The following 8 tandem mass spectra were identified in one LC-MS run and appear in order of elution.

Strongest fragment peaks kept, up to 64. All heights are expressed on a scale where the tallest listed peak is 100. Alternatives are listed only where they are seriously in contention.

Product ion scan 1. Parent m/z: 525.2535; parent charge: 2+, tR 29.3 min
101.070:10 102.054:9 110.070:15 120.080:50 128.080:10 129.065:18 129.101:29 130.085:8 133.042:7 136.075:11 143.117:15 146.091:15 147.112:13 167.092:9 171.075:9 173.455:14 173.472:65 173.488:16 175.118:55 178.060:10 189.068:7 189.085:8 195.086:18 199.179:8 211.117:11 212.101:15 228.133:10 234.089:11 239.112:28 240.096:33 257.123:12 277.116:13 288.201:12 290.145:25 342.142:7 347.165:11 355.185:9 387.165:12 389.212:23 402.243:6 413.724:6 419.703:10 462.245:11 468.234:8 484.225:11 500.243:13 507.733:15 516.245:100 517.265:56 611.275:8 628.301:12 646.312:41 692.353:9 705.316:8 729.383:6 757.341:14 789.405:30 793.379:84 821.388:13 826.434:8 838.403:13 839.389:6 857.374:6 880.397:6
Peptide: QQFEQVDR [99%]
Chemical formula: C44H68N14O16
Precursor error: -1.3 ppm
Bond coverage: 6 of 7
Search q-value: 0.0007
Residues whose order the peaks leave open: none
Identified fragments:
101.070 10 a(1)
102.054 9 immonium E
110.070 15 ?
120.080 50 immonium F
128.080 10 ?
129.065 18 ?
129.101 29 ?
130.085 8 ?
133.042 7 ?
136.075 11 ?
143.117 15 ?
146.091 15 ?
147.112 13 ?
167.092 9 ?
171.075 9 ?
173.455 14 ?
173.472 65 ?
173.488 16 ?
175.118 55 y(1)
178.060 10 ?
189.068 7 ?
189.085 8 ?
195.086 18 ?
199.179 8 ?
211.117 11 ?
212.101 15 ?
228.133 10 QV internal
234.089 11 ?
239.112 28 b(2)-H2O
240.096 33 b(2)-NH3
257.123 12 b(2)
277.116 13 FE internal
288.201 12 ?
290.145 25 y(2)
342.142 7 ?
347.165 11 ?
355.185 9 ?
387.165 12 b(3)-NH3
389.212 23 y(3)
402.243 6 ?
413.724 6 ?
419.703 10 ?
462.245 11 ?
468.234 8 ?
484.225 11 ?
500.243 13 y(4)-NH3
507.733 15 ?
516.245 100 precursor-H2O^2+
517.265 56 y(4)
611.275 8 ?
628.301 12 y(5)-H2O
646.312 41 y(5)
692.353 9 ?
705.316 8 ?
729.383 6 ?
757.341 14 ?
789.405 30 ?
793.379 84 y(6)
821.388 13 ?
826.434 8 ?
838.403 13 ?
839.389 6 ?
857.374 6 b(7)-H2O
880.397 6 ?

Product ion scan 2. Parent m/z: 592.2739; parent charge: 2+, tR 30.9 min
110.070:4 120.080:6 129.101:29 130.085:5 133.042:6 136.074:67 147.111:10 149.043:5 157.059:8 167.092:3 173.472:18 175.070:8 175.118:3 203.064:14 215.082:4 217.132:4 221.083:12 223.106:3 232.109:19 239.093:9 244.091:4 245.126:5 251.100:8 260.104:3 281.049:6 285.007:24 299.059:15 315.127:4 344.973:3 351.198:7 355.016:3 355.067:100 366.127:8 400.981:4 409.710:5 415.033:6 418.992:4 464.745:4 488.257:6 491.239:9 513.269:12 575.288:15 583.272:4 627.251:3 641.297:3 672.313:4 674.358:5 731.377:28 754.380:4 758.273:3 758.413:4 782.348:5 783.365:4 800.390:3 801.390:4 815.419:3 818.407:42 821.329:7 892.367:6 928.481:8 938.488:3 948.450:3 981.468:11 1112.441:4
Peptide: SDYSGVSHGFK [99%]
Chemical formula: C52H74N14O18
Precursor error: +2.3 ppm
Bond coverage: 8 of 10
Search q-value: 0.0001
Residues whose order the peaks leave open: S1-D2, G9-F10
Identified fragments:
110.070 4 immonium H
120.080 6 immonium F
129.101 29 y(1)-H2O
130.085 5 y(1)-NH3
133.042 6 ?
136.074 67 immonium Y
147.111 10 y(1)
149.043 5 ?
157.059 8 ?
167.092 3 ?
173.472 18 ?
175.070 8 a(2)
175.118 3 ?
203.064 14 b(2)
215.082 4 ?
217.132 4 ?
221.083 12 ?
223.106 3 ?
232.109 19 ?
239.093 9 ?
244.091 4 ?
245.126 5 ?
251.100 8 ?
260.104 3 ?
281.049 6 ?
285.007 24 ?
299.059 15 ?
315.127 4 ?
344.973 3 ?
351.198 7 y(3)
355.016 3 ?
355.067 100 ?
366.127 8 b(3)
400.981 4 ?
409.710 5 y(8)^2+
415.033 6 ?
418.992 4 ?
464.745 4 ?
488.257 6 y(4)
491.239 9 y(9)^2+
513.269 12 ?
575.288 15 y(5)
583.272 4 ?
627.251 3 ?
641.297 3 ?
672.313 4 ?
674.358 5 y(6)
731.377 28 y(7)
754.380 4 ?
758.273 3 ?
758.413 4 ?
782.348 5 ?
783.365 4 ?
800.390 3 y(8)-H2O
801.390 4 ?
815.419 3 ?
818.407 42 y(8)
821.329 7 ?
892.367 6 ?
928.481 8 ?
938.488 3 ?
948.450 3 ?
981.468 11 y(9)
1112.441 4 ?

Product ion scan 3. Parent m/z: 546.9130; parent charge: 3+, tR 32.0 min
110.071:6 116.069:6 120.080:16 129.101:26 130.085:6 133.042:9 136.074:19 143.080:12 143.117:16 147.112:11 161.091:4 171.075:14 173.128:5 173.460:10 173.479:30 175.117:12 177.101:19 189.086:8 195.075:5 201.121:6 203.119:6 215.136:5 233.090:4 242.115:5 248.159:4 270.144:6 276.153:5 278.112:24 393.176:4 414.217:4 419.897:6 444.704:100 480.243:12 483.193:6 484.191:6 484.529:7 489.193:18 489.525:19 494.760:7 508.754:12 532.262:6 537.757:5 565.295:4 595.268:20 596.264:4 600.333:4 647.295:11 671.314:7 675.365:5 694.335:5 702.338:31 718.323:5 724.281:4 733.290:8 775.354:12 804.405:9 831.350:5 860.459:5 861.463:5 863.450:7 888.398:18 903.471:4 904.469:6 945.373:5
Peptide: C(cam)PKPTSC(cam)NVDGFEK [90%]
Chemical formula: C68H107N19O24S2
Precursor error: -0.4 ppm
Bond coverage: 7 of 13
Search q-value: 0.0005
Residues whose order the peaks leave open: C1-S6, G11-F12
Identified fragments:
110.071 6 ?
116.069 6 ?
120.080 16 immonium F
129.101 26 y(1)-H2O
130.085 6 y(1)-NH3
133.042 9 a(1)
136.074 19 ?
143.080 12 ?
143.117 16 ?
147.112 11 y(1)
161.091 4 ?
171.075 14 ?
173.128 5 ?
173.460 10 ?
173.479 30 ?
175.117 12 ?
177.101 19 ?
189.086 8 ?
195.075 5 ?
201.121 6 ?
203.119 6 ?
215.136 5 ?
233.090 4 ?
242.115 5 ?
248.159 4 ?
270.144 6 ?
276.153 5 y(2)
278.112 24 ?
393.176 4 ?
414.217 4 ?
419.897 6 ?
444.704 100 ?
480.243 12 y(4)
483.193 6 ?
484.191 6 ?
484.529 7 ?
489.193 18 ?
489.525 19 ?
494.760 7 ?
508.754 12 ?
532.262 6 ?
537.757 5 ?
565.295 4 ?
595.268 20 y(5)
596.264 4 ?
600.333 4 ?
647.295 11 ?
671.314 7 b(6)
675.365 5 ?
694.335 5 y(6)
702.338 31 ?
718.323 5 ?
724.281 4 ?
733.290 8 ?
775.354 12 ?
804.405 9 ?
831.350 5 b(7)
860.459 5 ?
861.463 5 ?
863.450 7 ?
888.398 18 ?
903.471 4 ?
904.469 6 ?
945.373 5 ?

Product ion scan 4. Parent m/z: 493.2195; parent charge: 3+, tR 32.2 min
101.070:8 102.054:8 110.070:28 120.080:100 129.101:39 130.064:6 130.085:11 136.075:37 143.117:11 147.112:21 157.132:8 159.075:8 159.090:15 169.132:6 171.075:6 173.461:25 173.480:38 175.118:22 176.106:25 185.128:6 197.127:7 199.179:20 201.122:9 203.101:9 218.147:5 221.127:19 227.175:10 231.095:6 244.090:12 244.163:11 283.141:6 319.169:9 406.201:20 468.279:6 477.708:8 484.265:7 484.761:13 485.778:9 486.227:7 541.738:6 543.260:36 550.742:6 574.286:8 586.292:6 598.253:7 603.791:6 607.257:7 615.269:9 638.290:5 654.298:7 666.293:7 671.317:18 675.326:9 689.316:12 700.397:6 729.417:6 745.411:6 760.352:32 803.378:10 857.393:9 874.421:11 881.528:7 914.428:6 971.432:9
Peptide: FTEENWQHSSGR [99%]
Chemical formula: C63H88N20O22
Precursor error: -1.0 ppm
Bond coverage: 9 of 11
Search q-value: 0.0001
Residues whose order the peaks leave open: F1-T2, S10-G11
Identified fragments:
101.070 8 immonium Q
102.054 8 immonium E
110.070 28 immonium H
120.080 100 immonium F
129.101 39 ?
130.064 6 ?
130.085 11 ?
136.075 37 ?
143.117 11 ?
147.112 21 ?
157.132 8 ?
159.075 8 ?
159.090 15 immonium W
169.132 6 ?
171.075 6 ?
173.461 25 ?
173.480 38 ?
175.118 22 y(1)
176.106 25 ?
185.128 6 ?
197.127 7 ?
199.179 20 ?
201.122 9 ?
203.101 9 ?
218.147 5 ?
221.127 19 a(2)
227.175 10 ?
231.095 6 ?
244.090 12 ?
244.163 11 ?
283.141 6 ?
319.169 9 y(3)
406.201 20 y(4)
468.279 6 ?
477.708 8 y(8)-NH3^2+
484.265 7 ?
484.761 13 ?
485.778 9 ?
486.227 7 y(8)^2+
541.738 6 y(9)-H2O^2+
543.260 36 y(5)
550.742 6 y(9)^2+
574.286 8 ?
586.292 6 ?
598.253 7 ?
603.791 6 ?
607.257 7 ?
615.269 9 y(10)^2+
638.290 5 ?
654.298 7 y(6)-NH3
666.293 7 ?
671.317 18 y(6)
675.326 9 ?
689.316 12 ?
700.397 6 ?
729.417 6 ?
745.411 6 ?
760.352 32 ?
803.378 10 ?
857.393 9 y(7)
874.421 11 ?
881.528 7 ?
914.428 6 ?
971.432 9 y(8)

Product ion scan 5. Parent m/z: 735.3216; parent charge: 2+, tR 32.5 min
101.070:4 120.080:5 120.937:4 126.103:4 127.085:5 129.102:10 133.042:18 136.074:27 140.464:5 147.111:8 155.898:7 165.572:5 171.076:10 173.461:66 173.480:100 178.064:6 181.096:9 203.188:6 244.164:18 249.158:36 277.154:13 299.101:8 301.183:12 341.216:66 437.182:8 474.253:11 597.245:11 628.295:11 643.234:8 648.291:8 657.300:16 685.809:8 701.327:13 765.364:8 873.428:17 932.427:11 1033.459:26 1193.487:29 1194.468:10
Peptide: IYC(cam)C(cam)SGESATPPK [99%]
Chemical formula: C61H96N16O22S2
Precursor error: -2.7 ppm
Bond coverage: 6 of 12
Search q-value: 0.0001
Residues whose order the peaks leave open: I1-Y2, S5-T10
Identified fragments:
101.070 4 ?
120.080 5 ?
120.937 4 ?
126.103 4 ?
127.085 5 ?
129.102 10 y(1)-H2O
133.042 18 immonium C(cam)
136.074 27 immonium Y
140.464 5 ?
147.111 8 y(1)
155.898 7 ?
165.572 5 ?
171.076 10 ?
173.461 66 ?
173.480 100 ?
178.064 6 ?
181.096 9 ?
203.188 6 ?
244.164 18 y(2)
249.158 36 a(2)
277.154 13 b(2)
299.101 8 ?
301.183 12 ?
341.216 66 y(3)
437.182 8 b(3)
474.253 11 ?
597.245 11 y(11)^2+
628.295 11 ?
643.234 8 ?
648.291 8 ?
657.300 16 ?
685.809 8 ?
701.327 13 ?
765.364 8 ?
873.428 17 y(9)
932.427 11 ?
1033.459 26 y(10)
1193.487 29 y(11)
1194.468 10 ?

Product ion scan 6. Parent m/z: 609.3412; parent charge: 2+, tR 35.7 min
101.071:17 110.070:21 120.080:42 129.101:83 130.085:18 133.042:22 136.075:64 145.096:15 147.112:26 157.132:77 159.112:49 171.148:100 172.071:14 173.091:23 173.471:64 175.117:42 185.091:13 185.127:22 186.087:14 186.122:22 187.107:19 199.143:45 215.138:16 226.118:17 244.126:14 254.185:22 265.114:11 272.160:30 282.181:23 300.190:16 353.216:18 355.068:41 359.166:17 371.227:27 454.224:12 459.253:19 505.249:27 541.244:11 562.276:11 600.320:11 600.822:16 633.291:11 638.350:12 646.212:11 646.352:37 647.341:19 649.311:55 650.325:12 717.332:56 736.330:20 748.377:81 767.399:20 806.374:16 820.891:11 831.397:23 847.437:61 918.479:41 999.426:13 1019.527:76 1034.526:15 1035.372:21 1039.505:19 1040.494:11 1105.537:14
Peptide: VVTAVVSNAETK [99%]
Chemical formula: C52H92N14O19
Precursor error: +1.3 ppm
Bond coverage: 7 of 11
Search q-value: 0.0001
Residues whose order the peaks leave open: N8-T11
Identified fragments:
101.071 17 ?
110.070 21 ?
120.080 42 ?
129.101 83 y(1)-H2O
130.085 18 y(1)-NH3
133.042 22 ?
136.075 64 ?
145.096 15 ?
147.112 26 y(1)
157.132 77 ?
159.112 49 ?
171.148 100 a(2)
172.071 14 ?
173.091 23 ?
173.471 64 ?
175.117 42 ?
185.091 13 ?
185.127 22 ?
186.087 14 ?
186.122 22 ?
187.107 19 ?
199.143 45 b(2)
215.138 16 ?
226.118 17 ?
244.126 14 ?
254.185 22 ?
265.114 11 ?
272.160 30 VTA internal
282.181 23 b(3)-H2O
300.190 16 b(3)
353.216 18 b(4)-H2O
355.068 41 ?
359.166 17 ?
371.227 27 b(4)
454.224 12 ?
459.253 19 ?
505.249 27 ?
541.244 11 ?
562.276 11 y(5)
600.320 11 ?
600.822 16 precursor-NH3^2+
633.291 11 ?
638.350 12 ?
646.212 11 ?
646.352 37 ?
647.341 19 ?
649.311 55 y(6)
650.325 12 ?
717.332 56 ?
736.330 20 ?
748.377 81 y(7)
767.399 20 ?
806.374 16 ?
820.891 11 ?
831.397 23 ?
847.437 61 y(8)
918.479 41 y(9)
999.426 13 ?
1019.527 76 y(10)
1034.526 15 ?
1035.372 21 ?
1039.505 19 ?
1040.494 11 ?
1105.537 14 ?

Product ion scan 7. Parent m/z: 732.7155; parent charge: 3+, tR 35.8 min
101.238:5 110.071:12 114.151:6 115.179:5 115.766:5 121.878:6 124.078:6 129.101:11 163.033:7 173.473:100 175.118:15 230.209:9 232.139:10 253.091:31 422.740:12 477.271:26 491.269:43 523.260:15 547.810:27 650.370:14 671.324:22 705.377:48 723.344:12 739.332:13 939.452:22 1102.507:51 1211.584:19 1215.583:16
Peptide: KRHEVPPHIYSITDNAYR [90%]
Chemical formula: C98H150N30O28
Precursor error: +0.5 ppm
Bond coverage: 8 of 17
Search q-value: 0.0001
Residues whose order the peaks leave open: K1-V5, S11-I12, T13-D14, N15-Y17
Identified fragments:
101.238 5 ?
110.071 12 immonium H
114.151 6 ?
115.179 5 ?
115.766 5 ?
121.878 6 ?
124.078 6 ?
129.101 11 ?
163.033 7 ?
173.473 100 ?
175.118 15 y(1)
230.209 9 ?
232.139 10 ?
253.091 31 ?
422.740 12 b(7)^2+
477.271 26 ?
491.269 43 b(8)^2+
523.260 15 y(4)
547.810 27 b(9)^2+
650.370 14 b(5)
671.324 22 ?
705.377 48 ?
723.344 12 ?
739.332 13 y(6)
939.452 22 y(8)
1102.507 51 y(9)
1211.584 19 ?
1215.583 16 y(10)

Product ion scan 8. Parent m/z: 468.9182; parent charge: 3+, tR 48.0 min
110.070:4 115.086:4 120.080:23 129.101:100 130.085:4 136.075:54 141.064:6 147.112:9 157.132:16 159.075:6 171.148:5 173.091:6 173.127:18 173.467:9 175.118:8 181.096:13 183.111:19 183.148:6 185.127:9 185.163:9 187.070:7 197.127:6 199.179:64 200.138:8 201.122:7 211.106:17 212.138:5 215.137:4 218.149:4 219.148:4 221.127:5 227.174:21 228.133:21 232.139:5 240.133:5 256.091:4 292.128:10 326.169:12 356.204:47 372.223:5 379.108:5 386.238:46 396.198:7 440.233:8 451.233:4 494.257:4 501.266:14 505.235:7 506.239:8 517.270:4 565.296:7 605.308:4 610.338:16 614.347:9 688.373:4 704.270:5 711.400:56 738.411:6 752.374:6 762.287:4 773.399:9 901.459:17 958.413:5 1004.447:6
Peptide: YQLVGAYGIQHR [99%]
Chemical formula: C64H97N19O17
Precursor error: +1.3 ppm
Bond coverage: 6 of 11
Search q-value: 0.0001
Residues whose order the peaks leave open: Y1-Q2, L3-V4, G5-A6, G8-I9, Q10-H11
Identified fragments:
110.070 4 immonium H
115.086 4 ?
120.080 23 ?
129.101 100 ?
130.085 4 ?
136.075 54 immonium Y
141.064 6 ?
147.112 9 ?
157.132 16 ?
159.075 6 ?
171.148 5 ?
173.091 6 ?
173.127 18 ?
173.467 9 ?
175.118 8 y(1)
181.096 13 ?
183.111 19 ?
183.148 6 ?
185.127 9 ?
185.163 9 ?
187.070 7 ?
197.127 6 ?
199.179 64 ?
200.138 8 ?
201.122 7 ?
211.106 17 ?
212.138 5 ?
215.137 4 ?
218.149 4 ?
219.148 4 ?
221.127 5 ?
227.174 21 ?
228.133 21 ?
232.139 5 ?
240.133 5 ?
256.091 4 ?
292.128 10 b(2)
326.169 12 ?
356.204 47 ?
372.223 5 ?
379.108 5 ?
386.238 46 ?
396.198 7 ?
440.233 8 y(3)
451.233 4 y(8)^2+
494.257 4 ?
501.266 14 ?
505.235 7 ?
506.239 8 ?
517.270 4 ?
565.296 7 ?
605.308 4 ?
610.338 16 y(5)
614.347 9 ?
688.373 4 ?
704.270 5 ?
711.400 56 ?
738.411 6 ?
752.374 6 ?
762.287 4 ?
773.399 9 y(6)
901.459 17 y(8)
958.413 5 ?
1004.447 6 ?

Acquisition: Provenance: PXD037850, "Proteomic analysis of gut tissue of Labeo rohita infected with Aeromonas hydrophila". The material is from Labeo rohita. SDS lysis, FASP trypsin digestion, C18 tip cleanup; 1 ug peptides on Easy-nLC 1200 with Orbitrap Fusion, 120 min gradient, DDA, label-free quantification. The sample: material: intestine tissue; treatment: vehicle (PBS injection); time: 48 hours post infection. Digestion enzyme: trypsin. How were the spectra acquired? On Orbitrap Fusion, using HCD.